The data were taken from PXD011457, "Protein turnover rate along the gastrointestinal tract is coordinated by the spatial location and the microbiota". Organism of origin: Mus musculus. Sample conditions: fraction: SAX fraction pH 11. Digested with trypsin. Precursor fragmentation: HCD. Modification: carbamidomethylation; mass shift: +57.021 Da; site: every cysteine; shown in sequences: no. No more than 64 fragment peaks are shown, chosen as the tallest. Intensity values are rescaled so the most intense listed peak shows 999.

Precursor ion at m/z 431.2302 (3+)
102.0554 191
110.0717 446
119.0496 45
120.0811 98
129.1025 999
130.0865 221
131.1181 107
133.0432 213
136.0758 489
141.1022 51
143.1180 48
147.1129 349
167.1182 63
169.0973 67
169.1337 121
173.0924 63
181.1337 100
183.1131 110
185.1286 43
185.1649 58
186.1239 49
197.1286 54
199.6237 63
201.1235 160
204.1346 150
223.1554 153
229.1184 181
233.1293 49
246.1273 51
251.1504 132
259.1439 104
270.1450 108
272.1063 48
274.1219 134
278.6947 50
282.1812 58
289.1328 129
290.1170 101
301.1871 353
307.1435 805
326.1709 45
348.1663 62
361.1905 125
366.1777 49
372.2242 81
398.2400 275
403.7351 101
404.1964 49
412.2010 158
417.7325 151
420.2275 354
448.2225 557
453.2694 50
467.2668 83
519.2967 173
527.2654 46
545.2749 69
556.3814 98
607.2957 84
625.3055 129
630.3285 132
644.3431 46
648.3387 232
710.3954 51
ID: KMSTPVEVLCK
P(correct): 99%
Modifications: only the fixed ones | Molecular formula: C55H98N14O17S2 | Calculated mass: 1290.6676 Da | Matched intensity: 47% | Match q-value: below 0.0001 | Protein's organism: Mus musculus | Residues the ladder does not order: K1-T4
Peak annotations: 129.1025 y1-H2O+ | 307.1435 y2+ | 448.2225 b4+ | 420.2275 y3+ | 147.1129 y1+ | 648.3387 y5+ | 130.0865 y1-NH3+ | 133.0432 Imm-C(cam) | 102.0554 Imm-E | 519.2967 y4+ | 630.3285 y5-H2O+ | 289.1328 y2-H2O+ | 290.1170 y2-NH3+ | 545.2749 b5+ | 527.2654 b5-H2O+ | 644.3431 b6+ | 326.1709 internal PVE